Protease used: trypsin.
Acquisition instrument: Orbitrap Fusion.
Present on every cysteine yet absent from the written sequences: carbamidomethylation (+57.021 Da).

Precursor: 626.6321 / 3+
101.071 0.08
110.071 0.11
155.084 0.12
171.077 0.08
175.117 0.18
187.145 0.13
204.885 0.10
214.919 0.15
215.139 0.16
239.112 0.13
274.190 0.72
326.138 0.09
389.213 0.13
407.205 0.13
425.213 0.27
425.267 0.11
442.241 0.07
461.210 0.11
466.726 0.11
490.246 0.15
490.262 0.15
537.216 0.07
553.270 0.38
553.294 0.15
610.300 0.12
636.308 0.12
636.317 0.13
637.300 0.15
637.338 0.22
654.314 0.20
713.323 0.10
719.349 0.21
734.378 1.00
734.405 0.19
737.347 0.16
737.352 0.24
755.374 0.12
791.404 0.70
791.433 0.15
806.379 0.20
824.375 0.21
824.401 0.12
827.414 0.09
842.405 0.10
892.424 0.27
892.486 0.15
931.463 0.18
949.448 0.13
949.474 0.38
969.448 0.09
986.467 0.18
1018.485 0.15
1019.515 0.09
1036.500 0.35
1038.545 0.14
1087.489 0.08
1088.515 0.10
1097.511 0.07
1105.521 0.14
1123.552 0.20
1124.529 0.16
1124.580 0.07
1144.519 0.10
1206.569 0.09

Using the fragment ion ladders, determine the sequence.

Precursor m/z = 626.6321, charge = 3+, neutral mass = 1876.874 Da.

The y ladder begins at 19.018 (water plus a proton) and is read from the C-terminus:
y1 175.117: +156.099 = R
y2 274.190: +99.073 = V
y3 389.213: +115.023 = D
y4 490.262: +101.049 = T
y5 637.338: +147.076 = F
y6 734.378: +97.040 = P
y7 791.404: +57.026 = G
y9 949.474: +158.070 = a gap (could be A + S, or G + T, in either order)
y10 1036.500: +87.026 = S
From the final y ion to the whole peptide (MH+): 841.38 = residues left unassigned

b ladder as read from the N-terminus, with a proton (1.007) as the base:
b2 239.112: +238.105 = a gap (could be H + T, in either order)
b4 425.213: +186.101 = a gap (could be S + V, in either order)
b5 553.270: +128.057 = Q
b6 654.314: +101.044 = T
b7 755.374: +101.060 = T
b8 842.405: +87.031 = S
b10 986.467: +144.062 = a gap (could be G + S, in either order)
b12 1144.519: +158.052 = a gap (could be A + S, or G + T, in either order)

Given the precursor mass, the b ion at 986.467 and the y ion at 949.474 break bonds that are 57.05 apart: G
Given the precursor mass, the b ion at 986.467 and the y ion at 791.404 break bonds that are 101.02 apart: T

That gives [238.105 Da][186.101 Da]QTTSSGTGPFTDVR; these steps do not settle the rest.

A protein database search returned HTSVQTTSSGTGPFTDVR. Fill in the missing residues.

- HT: calculated 238.107, observed 238.105
- SV: calculated 186.100, observed 186.101
Whole peptide: calculated 1876.892 Da, measured 1876.874.

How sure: confident
Peak labels: y_1 at 175.12; y_2 at 274.19; y_3 at 389.21; y_4 at 490.26; y_5 at 637.34; y_6 at 734.38; y_7 at 791.40; y_9 at 949.47; y_10 at 1036.50; y_11 at 1123.55; b_2 at 239.11; b_4 at 425.21; b_5 at 553.27; b_6 at 654.31; b_7 at 755.37; b_8 at 842.41; b_10 at 986.47; b_11 at 1087.49; b_12 at 1144.52; y_9-H2O at 931.46; y_9-NH3^2+ at 466.73; y_10-H2O at 1018.49; y_11-H2O at 1105.52; y_12-H2O at 1206.57; b_4-H2O at 407.21; b_6-H2O at 636.31; b_6-NH3 at 637.30; b_7-H2O at 737.35; b_8-H2O at 824.40; immonium Q at 101.07; immonium H at 110.07